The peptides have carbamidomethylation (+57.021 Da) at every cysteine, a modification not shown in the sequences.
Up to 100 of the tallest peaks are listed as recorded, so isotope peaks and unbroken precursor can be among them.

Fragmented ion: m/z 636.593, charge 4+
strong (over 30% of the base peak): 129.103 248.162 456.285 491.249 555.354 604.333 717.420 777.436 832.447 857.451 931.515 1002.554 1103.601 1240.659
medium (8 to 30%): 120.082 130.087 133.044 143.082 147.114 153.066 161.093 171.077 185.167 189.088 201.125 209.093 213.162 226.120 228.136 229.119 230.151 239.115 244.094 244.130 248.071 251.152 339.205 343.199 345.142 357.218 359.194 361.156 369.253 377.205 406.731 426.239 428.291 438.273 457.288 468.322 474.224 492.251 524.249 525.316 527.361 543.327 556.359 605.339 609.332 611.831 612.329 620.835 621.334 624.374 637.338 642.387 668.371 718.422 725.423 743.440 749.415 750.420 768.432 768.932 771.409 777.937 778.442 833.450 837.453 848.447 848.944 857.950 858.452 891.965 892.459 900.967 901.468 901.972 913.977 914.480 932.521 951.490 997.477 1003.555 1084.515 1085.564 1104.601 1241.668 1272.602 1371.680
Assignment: DKLVVSTSCSLLHTAVDLINETK
Reliability: almost certain, 99%
Next best: none
Molecular formula: C109H187N29O38S | Calculated monoisotopic mass: 2542.3313 Da | Cleavages seen: 19 of 22 | Residues the ladder does not order: D1-K2, S10-L12
Annotated peaks: 491.249 (y4) | 456.285 (b4) | 604.333 (y5) | 832.447 (y7) | 248.162 (y2) | 555.354 (b5) | 1103.601 (y10) | 717.420 (y6) | 129.103 (y1-H2O) | 777.436 (y14++) | 857.451 (y15++) | 1240.659 (y11) | 1002.554 (y9) | 931.515 (y8) | 357.218 (b3) | 339.205 (b3-H2O) | 833.450 (y7 isotope) | 900.967 (y16++) | 244.130 (b2) | 605.339 (y5 isotope) | 777.937 (y14++ isotope) | 901.468 (y16++ isotope) | 226.120 (b2-H2O) | 492.251 (y4 isotope) | 620.835 (y11++) | 1104.601 (y10 isotope) | 611.831 (y11-H2O++) | 857.950 (y15++ isotope) | 201.125 (int SL) | 457.288 (b4 isotope) | 474.224 (y4-NH3) | 133.044 (C(cam) immonium) | 147.114 (y1) | 914.480 (b17++ isotope) | 642.387 (b6) | 768.432 (y14-H2O++) | 913.977 (b17++) | 359.194 (y3-H2O) | 1241.668 (y11 isotope) | 213.162 (int LV) | 244.094 (int NE) | 624.374 (b6-H2O) | 556.359 (b5 isotope) | 428.291 (a4) | 932.521 (y8 isotope) | 377.205 (y3) | 725.423 (b7-H2O) | 251.152 (int LH) | 1003.555 (y9 isotope) | 858.452 (y15++ 2nd isotope) | 901.972 (y16++ 2nd isotope) | 612.329 (y11-H2O++ isotope) | 848.944 (y15-H2O++ isotope) | 848.447 (y15-H2O++) | 248.071 (int SC) | 718.422 (y6 isotope) | 185.167 (int LV-CO) | 621.334 (y11++ isotope) | 171.077 (int ST-H2O) | 527.361 (a5) | 230.151 (y2-H2O) | 361.156 (int CSL) | 768.932 (y14-H2O++ isotope) | 161.093 (int ST-CO) | 892.459 (y16-H2O++ isotope) | 891.965 (y16-H2O++) | 743.440 (b7) | 345.142 (int NET) | 189.088 (int ST) | 778.442 (y14++ 2nd isotope) | 771.409 (b14++) | 130.087 (y1-NH3) | 239.115 (int HT) | 668.371 (y12-H2O++) | 438.273 (b4-H2O) | 228.136 (int IN) | 229.119 (int DL) | 951.490 (y17++) | 1085.564 (y20-NH3++) | 406.731 (b8-H2O++)

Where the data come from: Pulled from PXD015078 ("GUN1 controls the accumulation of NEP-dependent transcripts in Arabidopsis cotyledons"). The biological material was derived from Arabidopsis thaliana. Recorded for this sample: strain: Col-0; genotype: wild type; material: seedlings (cotyledons); treatment: lincomycin; time: 6 days after sowing; extract: soluble protein fraction. Proteins were subjected to digestion with trypsin. The experiment used Q Exactive as its mass spectrometer.